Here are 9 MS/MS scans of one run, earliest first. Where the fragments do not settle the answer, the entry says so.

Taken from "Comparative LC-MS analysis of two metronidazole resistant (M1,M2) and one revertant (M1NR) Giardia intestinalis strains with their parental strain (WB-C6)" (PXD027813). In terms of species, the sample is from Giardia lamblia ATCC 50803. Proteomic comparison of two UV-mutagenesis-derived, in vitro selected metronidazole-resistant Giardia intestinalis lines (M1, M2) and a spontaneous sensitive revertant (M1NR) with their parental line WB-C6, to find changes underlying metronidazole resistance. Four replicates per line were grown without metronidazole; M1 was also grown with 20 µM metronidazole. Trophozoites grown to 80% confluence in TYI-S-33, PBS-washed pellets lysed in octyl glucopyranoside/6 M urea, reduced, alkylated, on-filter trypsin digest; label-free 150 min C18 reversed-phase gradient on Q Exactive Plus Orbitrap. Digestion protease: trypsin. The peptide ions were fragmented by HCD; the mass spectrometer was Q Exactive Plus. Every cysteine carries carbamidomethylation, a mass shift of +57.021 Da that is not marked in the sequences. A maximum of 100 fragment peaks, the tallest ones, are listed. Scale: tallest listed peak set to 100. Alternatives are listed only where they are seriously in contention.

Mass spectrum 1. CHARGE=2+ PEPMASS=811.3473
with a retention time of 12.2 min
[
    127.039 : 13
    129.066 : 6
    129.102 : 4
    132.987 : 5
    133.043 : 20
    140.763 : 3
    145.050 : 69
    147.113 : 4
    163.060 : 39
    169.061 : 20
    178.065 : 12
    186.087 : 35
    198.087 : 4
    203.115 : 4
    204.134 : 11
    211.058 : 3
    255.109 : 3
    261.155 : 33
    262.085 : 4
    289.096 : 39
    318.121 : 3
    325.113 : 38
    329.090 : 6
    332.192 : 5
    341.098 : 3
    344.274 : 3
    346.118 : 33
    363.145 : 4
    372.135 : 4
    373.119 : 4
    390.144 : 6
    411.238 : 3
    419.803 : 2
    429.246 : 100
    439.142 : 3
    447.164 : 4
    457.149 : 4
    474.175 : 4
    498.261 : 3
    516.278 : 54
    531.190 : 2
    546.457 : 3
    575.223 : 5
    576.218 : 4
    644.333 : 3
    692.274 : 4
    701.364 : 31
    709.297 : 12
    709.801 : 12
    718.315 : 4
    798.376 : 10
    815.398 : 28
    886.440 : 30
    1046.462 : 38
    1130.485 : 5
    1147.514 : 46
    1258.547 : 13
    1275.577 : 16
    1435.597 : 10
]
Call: GQCQTCANGQSPAGGK isolated at M+1
Estimated confidence: 0.99
PTMs: only the fixed ones
Peaks accounted for: 147.11 y1 | 204.13 y2 | 261.16 y3 | 332.19 y4 | 429.25 y5 | 516.28 y6 | 644.33 y7 | 701.36 y8 | 815.40 y9 | 886.44 y10 | 1046.46 y11 | 1147.51 y12 | 1275.58 y13 | 1435.60 y14 | 718.32 y14 2+ | 186.09 b2 | 346.12 b3 | 474.18 b4 | 575.22 b5 | 129.10 y1-H2O | 498.26 y6-H2O | 798.38 y9-NH3 | 1130.49 y12-NH3 | 1258.55 y13-NH3 | 709.30 y14-H2O 2+ | 709.80 y14-NH3 2+ | 169.06 b2-NH3 | 329.09 b3-NH3 | 457.15 b4-NH3 | 318.12 a3 | 129.07 internal AG | 262.09 internal TC | 289.10 internal QC | 372.14 internal CQT-H2O | 390.14 internal CQT | 447.16 internal TCAN | 133.04 imm(C(cam))

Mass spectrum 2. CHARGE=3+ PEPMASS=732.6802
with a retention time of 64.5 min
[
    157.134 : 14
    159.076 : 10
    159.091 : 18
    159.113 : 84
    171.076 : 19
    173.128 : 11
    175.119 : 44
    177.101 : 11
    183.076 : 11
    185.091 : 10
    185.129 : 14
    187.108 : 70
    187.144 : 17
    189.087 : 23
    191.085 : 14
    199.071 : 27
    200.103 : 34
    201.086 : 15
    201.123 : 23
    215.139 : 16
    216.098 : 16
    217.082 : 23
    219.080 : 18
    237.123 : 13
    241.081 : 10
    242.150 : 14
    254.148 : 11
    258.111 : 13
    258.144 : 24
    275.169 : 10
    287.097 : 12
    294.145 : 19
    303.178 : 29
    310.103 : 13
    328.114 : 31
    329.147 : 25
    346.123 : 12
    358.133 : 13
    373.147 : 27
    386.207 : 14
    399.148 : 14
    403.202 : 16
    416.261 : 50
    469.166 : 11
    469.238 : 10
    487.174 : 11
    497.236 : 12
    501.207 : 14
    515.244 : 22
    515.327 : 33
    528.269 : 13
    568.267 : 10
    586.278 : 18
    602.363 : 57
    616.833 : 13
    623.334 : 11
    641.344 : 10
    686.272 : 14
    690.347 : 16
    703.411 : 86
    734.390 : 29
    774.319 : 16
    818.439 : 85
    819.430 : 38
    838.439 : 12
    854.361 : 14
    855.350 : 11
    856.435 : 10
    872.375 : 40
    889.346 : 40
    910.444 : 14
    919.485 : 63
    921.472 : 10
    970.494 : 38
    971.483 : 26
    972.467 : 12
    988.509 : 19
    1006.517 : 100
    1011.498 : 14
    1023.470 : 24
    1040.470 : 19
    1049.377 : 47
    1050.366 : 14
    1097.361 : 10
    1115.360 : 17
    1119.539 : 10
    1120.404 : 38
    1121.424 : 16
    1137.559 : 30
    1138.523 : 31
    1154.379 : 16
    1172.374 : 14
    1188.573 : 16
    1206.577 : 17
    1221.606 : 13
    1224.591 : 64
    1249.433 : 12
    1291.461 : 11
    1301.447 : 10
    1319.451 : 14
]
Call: SVAQEAGNDVSMSTDTSVLQR isolated at M+1
Estimated confidence: 0.99
PTMs: none
Peaks accounted for: 175.12 y1 | 303.18 y2 | 416.26 y3 | 515.33 y4 | 602.36 y5 | 703.41 y6 | 818.44 y7 | 919.49 y8 | 1006.52 y9 | 1137.56 y10 | 1224.59 y11 | 187.11 b2 | 258.14 b3 | 386.21 b4 | 515.24 b5 | 586.28 b6 | 872.38 b9 | 988.51 y9-H2O | 1119.54 y10-H2O | 1206.58 y11-H2O | 497.24 b5-H2O | 854.36 b9-H2O | 855.35 b9-NH3 | 1040.47 b11-H2O | 159.11 a2 | 171.08 internal ST-H2O | 183.08 internal EA-H2O | 189.09 internal ST | 191.09 internal SM-CO | 199.07 internal TD-H2O | 200.10 internal AQ | 201.09 internal EA | 217.08 internal TD | 219.08 internal SM | 242.15 internal LQ | 258.11 internal QE | 287.10 internal GND | 329.15 internal AQE | 358.13 internal AGND

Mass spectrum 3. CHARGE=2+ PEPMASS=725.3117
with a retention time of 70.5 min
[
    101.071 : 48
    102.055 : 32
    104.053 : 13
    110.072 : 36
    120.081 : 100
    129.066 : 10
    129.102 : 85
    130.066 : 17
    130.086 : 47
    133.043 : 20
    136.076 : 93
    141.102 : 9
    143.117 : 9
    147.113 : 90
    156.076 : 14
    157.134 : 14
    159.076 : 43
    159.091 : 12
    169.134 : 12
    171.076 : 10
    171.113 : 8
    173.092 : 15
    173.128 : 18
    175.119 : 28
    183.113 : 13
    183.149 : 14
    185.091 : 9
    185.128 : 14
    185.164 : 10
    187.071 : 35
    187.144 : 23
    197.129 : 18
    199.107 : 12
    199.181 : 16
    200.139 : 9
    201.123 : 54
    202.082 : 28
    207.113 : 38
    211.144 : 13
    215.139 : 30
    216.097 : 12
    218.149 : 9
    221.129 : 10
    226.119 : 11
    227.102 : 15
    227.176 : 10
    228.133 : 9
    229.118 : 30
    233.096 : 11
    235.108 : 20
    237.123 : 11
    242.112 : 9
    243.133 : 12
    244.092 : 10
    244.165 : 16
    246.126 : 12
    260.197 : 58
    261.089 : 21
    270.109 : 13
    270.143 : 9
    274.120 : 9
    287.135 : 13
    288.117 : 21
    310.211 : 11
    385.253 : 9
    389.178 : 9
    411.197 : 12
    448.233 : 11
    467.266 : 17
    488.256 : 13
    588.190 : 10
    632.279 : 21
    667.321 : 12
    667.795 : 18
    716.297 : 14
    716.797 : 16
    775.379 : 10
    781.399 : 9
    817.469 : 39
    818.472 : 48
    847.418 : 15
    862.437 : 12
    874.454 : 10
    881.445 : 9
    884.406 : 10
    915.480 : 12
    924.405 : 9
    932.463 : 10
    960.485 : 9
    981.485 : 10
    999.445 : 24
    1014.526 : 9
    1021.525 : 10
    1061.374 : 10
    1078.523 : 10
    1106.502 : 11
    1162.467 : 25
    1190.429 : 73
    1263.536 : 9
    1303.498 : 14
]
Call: DATYDEICAEIK and a sodium ion in place of a proton (+21.982 Da), position not fixed by the fragments
Estimated confidence: 0.90
Peaks accounted for: 147.11 y1 | 260.20 y2 | 862.44 y7 | 999.45 y8 | 1263.54 y10 | 632.28 y10 2+ | 667.80 y11 2+ | 187.07 b2 | 288.12 b3 | 588.19 b5 | 1061.37 b9 | 1190.43 b10 | 1303.50 b11 | 129.10 y1-H2O | 130.09 y1-NH3 | 270.11 b3-H2O | 159.08 a2 | 716.30 parent-H2O 2+ | 716.80 parent-NH3 2+ | 102.06 imm(E) | 133.04 imm(C(cam)) | 136.08 imm(Y)

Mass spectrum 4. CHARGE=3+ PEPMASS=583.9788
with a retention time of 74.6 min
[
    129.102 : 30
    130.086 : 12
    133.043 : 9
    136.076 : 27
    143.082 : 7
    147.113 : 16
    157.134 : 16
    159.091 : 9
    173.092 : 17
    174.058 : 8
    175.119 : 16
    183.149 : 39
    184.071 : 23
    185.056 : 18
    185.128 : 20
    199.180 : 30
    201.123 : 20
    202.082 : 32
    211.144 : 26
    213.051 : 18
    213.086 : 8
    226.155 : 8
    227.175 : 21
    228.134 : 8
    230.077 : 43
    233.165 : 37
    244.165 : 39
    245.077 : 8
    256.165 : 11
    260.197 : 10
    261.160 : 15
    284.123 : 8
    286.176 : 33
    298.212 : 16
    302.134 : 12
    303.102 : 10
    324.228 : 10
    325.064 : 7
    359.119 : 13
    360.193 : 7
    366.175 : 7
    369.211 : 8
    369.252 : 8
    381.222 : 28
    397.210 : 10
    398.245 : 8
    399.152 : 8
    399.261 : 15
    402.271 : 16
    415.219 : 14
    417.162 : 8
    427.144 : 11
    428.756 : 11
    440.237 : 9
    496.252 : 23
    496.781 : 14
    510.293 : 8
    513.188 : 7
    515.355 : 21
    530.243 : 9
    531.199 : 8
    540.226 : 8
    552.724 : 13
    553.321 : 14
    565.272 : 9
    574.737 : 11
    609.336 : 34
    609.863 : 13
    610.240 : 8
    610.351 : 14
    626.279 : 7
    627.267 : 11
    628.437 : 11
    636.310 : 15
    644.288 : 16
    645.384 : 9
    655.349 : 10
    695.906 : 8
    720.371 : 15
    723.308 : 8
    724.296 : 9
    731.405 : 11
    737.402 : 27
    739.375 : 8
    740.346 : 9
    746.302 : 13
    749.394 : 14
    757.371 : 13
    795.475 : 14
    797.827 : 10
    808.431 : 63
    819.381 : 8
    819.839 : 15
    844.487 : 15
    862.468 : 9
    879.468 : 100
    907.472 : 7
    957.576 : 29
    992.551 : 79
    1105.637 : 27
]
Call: NDETALIIAAQLDHPK isolated at M+1
Estimated confidence: 0.99
PTMs: none
Peaks accounted for: 147.11 y1 | 244.17 y2 | 381.22 y3 | 496.25 y4 | 609.34 y5 | 808.43 y7 | 879.47 y8 | 440.24 y8 2+ | 992.55 y9 | 496.78 y9 2+ | 1105.64 y10 | 553.32 y10 2+ | 609.86 y11 2+ | 645.38 y12 2+ | 695.91 y13 2+ | 230.08 b2 | 359.12 b3 | 531.20 b5 | 644.29 b6 | 757.37 b7 | 129.10 y1-H2O | 130.09 y1-NH3 | 226.16 y2-H2O | 720.37 y6-NH3 | 360.19 y6-H2O 2+ | 213.05 b2-NH3 | 513.19 b5-H2O | 626.28 b6-H2O | 627.27 b6-NH3 | 740.35 b7-NH3 | 202.08 a2 | 143.08 internal AA | 157.13 internal AL-CO | 173.09 internal TA | 185.13 internal AL | 199.18 internal LI-CO | 227.18 internal LI | 245.08 internal DE | 256.17 internal IAA | 284.12 internal ETA-H2O | 286.18 internal TAL | 298.21 internal ALI | 302.13 internal ETA | 366.18 internal LDH | 369.25 internal IIAA | 399.26 internal TALI | 415.22 internal ETAL | 417.16 internal DETA

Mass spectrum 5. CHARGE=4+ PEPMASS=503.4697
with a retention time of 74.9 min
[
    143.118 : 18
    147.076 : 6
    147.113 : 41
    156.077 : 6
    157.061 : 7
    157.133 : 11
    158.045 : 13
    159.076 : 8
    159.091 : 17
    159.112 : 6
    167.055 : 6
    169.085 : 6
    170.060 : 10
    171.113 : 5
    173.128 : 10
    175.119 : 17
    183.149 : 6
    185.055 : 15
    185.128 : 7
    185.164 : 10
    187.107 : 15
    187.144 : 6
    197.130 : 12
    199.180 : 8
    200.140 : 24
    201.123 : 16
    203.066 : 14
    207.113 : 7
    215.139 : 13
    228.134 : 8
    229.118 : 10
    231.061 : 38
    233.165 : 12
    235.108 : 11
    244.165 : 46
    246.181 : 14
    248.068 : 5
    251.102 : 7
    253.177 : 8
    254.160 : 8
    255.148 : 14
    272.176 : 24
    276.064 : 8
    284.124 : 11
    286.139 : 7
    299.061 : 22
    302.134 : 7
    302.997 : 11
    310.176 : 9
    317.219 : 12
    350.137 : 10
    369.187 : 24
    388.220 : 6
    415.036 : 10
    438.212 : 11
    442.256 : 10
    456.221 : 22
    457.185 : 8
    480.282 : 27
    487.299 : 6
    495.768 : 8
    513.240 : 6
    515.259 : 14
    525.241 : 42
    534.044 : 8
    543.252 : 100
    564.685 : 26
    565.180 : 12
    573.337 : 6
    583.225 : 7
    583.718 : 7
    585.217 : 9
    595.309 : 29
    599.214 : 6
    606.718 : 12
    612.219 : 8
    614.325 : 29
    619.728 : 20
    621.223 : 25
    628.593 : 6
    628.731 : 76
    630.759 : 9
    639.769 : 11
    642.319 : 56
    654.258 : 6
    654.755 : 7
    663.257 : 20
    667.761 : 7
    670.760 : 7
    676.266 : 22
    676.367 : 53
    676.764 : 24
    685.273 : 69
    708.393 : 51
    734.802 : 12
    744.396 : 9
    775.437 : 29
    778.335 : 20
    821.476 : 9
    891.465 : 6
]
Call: RPDSSVISFFCTEENGK with a calcium ion in place of two protons (+37.947 Da); the site is not settled
Estimated confidence: 0.90
Peaks accounted for: 147.11 y1 | 585.22 y9 2+ | 628.73 y10 2+ | 685.27 y11 2+ | 734.80 y12 2+ | 254.16 b2 | 369.19 b3 | 456.22 b4 | 543.25 b5 | 642.32 b6 | 187.11 y2-NH3 | 619.73 y10-H2O 2+ | 676.27 y11-H2O 2+ | 676.76 y11-NH3 2+ | 438.21 b4-H2O | 525.24 b5-H2O | 515.26 a5 | 614.33 a6

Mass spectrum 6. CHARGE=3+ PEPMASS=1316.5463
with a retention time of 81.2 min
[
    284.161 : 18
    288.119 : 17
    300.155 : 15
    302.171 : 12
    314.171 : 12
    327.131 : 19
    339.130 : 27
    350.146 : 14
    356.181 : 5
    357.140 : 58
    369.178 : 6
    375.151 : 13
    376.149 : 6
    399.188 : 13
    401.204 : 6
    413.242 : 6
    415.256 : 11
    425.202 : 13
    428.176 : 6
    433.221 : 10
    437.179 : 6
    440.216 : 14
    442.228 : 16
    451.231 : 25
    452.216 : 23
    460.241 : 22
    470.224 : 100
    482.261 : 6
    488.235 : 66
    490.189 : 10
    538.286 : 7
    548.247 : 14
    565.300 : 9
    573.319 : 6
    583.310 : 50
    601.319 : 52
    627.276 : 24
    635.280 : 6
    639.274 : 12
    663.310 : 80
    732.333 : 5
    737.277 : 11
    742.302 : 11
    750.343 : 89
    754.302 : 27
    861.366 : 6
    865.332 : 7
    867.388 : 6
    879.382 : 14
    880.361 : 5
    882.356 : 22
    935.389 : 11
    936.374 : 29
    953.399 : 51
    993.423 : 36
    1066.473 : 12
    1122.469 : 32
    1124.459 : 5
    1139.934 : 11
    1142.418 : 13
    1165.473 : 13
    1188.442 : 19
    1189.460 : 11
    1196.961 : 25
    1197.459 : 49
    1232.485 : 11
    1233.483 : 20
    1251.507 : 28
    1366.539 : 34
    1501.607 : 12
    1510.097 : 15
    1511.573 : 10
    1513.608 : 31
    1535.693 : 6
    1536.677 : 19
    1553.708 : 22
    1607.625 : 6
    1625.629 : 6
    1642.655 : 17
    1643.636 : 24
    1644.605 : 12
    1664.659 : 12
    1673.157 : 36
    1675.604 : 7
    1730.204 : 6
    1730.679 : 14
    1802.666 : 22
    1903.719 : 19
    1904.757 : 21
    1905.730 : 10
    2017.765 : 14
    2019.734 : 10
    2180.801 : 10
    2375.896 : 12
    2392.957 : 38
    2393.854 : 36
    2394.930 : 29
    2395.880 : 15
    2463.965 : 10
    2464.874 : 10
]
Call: ADTSILPNDPTNDQAPDYNTCEFDEENESPDHPTP isolated at M+2
Estimated confidence: 0.99
PTMs: only the fixed ones
Peaks accounted for: 314.17 y3 | 451.23 y4 | 663.31 y6 | 750.34 y7 | 879.38 y8 | 993.42 y9 | 1122.47 y10 | 1251.51 y11 | 1366.54 y12 | 1513.61 y13 | 1642.66 y14 | 1802.67 y15 | 1903.72 y16 | 2017.77 y17 | 1196.96 y20 2+ | 2463.97 y21 | 1232.49 y21 2+ | 1510.10 y26 2+ | 1673.16 y29 2+ | 288.12 b3 | 375.15 b4 | 488.24 b5 | 601.32 b6 | 1553.71 b15 | 433.22 y4-H2O | 548.25 y5-H2O | 732.33 y7-H2O | 861.37 y8-H2O | 1625.63 y14-NH3 | 2375.90 y20-NH3 | 1188.44 y20-NH3 2+ | 1664.66 y29-NH3 2+ | 357.14 b4-H2O | 470.22 b5-H2O | 583.31 b6-H2O | 1535.69 b15-H2O | 1536.68 b15-NH3 | 460.24 a5 | 284.16 internal TSI-H2O | 302.17 internal TSI | 327.13 internal PND | 350.15 internal PDH | 376.15 internal PDY | 415.26 internal TSIL | 428.18 internal NDPT | 437.18 internal SPDH | 440.22 internal LPND | 627.28 internal PTNDQA | 639.27 internal PNDPTN | 1197.46 y20 2+ M+1

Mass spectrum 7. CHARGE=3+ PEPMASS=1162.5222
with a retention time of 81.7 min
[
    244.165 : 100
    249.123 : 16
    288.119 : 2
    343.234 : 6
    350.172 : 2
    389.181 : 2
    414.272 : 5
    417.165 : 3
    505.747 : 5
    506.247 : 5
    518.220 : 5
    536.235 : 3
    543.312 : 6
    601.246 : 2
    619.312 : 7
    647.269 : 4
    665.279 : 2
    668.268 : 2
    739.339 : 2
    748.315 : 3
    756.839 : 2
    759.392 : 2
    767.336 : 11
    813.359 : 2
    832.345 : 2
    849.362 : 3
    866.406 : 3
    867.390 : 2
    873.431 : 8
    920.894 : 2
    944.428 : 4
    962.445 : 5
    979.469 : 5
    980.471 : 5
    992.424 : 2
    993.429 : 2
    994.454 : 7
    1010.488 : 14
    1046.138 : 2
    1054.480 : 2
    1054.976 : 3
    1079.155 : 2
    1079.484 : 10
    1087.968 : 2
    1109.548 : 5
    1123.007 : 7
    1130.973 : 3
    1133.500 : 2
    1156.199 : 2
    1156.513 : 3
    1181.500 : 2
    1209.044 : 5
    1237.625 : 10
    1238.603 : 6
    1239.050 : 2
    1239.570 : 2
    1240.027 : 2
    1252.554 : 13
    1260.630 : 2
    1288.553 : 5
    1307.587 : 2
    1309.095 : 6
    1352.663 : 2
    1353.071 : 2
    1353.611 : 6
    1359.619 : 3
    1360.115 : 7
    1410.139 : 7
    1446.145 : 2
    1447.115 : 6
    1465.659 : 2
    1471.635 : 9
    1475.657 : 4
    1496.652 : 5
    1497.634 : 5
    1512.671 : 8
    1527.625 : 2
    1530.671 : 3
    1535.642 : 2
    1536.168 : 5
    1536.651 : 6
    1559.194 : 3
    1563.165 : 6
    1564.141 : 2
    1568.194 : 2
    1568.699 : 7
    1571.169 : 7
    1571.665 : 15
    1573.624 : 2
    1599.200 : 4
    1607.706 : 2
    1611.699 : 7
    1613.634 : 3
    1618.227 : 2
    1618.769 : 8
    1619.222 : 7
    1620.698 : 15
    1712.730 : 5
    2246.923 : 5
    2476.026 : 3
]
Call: TFTGEETTLSGDHGFMFICDGAVHNTDEAVPK isolated at M+2
Estimated confidence: 0.99
PTMs: only the fixed ones
Peaks accounted for: 244.17 y2 | 343.23 y3 | 414.27 y4 | 543.31 y5 | 759.39 y7 | 873.43 y8 | 1010.49 y9 | 505.75 y9 2+ | 1109.55 y10 | 1237.63 y12 | 619.31 y12 2+ | 1512.67 y14 | 756.84 y14 2+ | 1054.48 y19 2+ | 1123.01 y20 2+ | 1209.04 y22 2+ | 1252.55 y23 2+ | 1309.10 y24 2+ | 1359.62 y25 2+ | 1410.14 y26 2+ | 1618.23 y30 2+ | 1079.16 y30 3+ | 249.12 b2 | 350.17 b3 | 536.24 b5 | 665.28 b6 | 2246.92 b20 | 1535.64 b28 2+ | 1571.17 b29 2+ | 1620.70 b30 2+ | 1465.66 y27-H2O 2+ | 1530.67 y28-NH3 2+ | 1559.19 y29-NH3 2+ | 389.18 b4-H2O | 518.22 b5-H2O | 647.27 b6-H2O | 748.32 b7-H2O | 849.36 b8-H2O | 962.45 b9-H2O | 920.89 b17-H2O 2+ | 1611.70 b30-H2O 2+ | 288.12 internal TGE | 417.17 internal TGEE | 506.25 y9 2+ M+1 | 1054.98 y19 2+ M+1 | 1079.48 y30 3+ M+1 | 1360.12 y25 2+ M+1 | 1571.67 b29 2+ M+1

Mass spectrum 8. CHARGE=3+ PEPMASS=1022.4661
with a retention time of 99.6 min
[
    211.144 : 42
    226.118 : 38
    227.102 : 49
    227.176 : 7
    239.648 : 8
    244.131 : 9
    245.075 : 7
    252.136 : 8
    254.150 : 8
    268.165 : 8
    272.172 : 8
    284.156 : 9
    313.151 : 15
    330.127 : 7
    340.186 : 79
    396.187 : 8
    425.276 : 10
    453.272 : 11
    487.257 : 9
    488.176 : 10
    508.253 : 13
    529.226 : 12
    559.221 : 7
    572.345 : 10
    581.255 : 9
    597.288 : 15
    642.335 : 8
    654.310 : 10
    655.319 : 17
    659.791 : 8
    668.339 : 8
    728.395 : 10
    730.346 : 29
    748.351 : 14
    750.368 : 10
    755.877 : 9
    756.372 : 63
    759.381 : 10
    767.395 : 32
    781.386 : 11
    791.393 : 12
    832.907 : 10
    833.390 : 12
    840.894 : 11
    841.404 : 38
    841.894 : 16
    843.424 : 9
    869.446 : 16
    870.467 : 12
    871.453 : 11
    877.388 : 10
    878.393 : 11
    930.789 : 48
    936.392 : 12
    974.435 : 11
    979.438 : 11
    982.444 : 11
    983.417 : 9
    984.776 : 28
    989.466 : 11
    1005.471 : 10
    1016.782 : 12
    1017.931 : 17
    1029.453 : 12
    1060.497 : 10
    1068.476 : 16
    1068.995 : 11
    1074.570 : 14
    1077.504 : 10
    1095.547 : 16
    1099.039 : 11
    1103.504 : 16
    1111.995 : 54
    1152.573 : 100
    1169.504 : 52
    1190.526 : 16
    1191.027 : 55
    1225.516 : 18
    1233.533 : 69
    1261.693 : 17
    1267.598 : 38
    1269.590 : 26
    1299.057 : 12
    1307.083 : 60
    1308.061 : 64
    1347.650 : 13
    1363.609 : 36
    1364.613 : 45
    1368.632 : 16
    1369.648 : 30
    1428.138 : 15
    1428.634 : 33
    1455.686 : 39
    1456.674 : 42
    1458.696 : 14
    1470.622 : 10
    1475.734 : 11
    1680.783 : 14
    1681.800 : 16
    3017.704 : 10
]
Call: unassigned

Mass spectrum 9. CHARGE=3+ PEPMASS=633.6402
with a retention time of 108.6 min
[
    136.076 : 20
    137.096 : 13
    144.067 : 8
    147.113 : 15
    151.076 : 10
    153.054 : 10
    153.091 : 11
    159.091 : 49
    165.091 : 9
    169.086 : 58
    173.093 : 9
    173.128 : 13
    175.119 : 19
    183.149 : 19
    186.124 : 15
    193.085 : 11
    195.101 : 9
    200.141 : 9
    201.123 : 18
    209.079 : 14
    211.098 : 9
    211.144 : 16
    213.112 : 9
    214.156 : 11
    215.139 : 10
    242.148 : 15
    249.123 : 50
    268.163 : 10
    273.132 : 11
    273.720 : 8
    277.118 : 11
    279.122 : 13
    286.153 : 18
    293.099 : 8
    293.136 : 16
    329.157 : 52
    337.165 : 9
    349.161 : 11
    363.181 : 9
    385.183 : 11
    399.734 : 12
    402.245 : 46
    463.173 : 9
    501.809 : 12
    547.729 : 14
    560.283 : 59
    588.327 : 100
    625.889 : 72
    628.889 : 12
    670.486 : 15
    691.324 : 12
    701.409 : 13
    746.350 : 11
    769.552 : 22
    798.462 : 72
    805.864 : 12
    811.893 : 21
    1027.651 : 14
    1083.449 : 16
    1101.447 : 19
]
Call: EFLQFDPSDPLWINR with a sodium ion in place of a proton (+21.982 Da) (unlocalised)
Estimated confidence: 0.90
Peaks accounted for: 175.12 y1 | 402.25 y3 | 588.33 y4 | 701.41 y5 | 798.46 y6 | 399.73 y6 2+ | 560.28 y9 2+ | 691.32 y11 2+ | 811.89 y13 2+ | 277.12 b2 | 1101.45 b9 | 286.15 y4-NH3 2+ | 746.35 y12-H2O 2+ | 1083.45 b9-H2O | 249.12 a2 | 183.15 internal PL-CO | 211.14 internal PL | 214.16 internal LQ-CO | 242.15 internal LQ | 159.09 imm(W)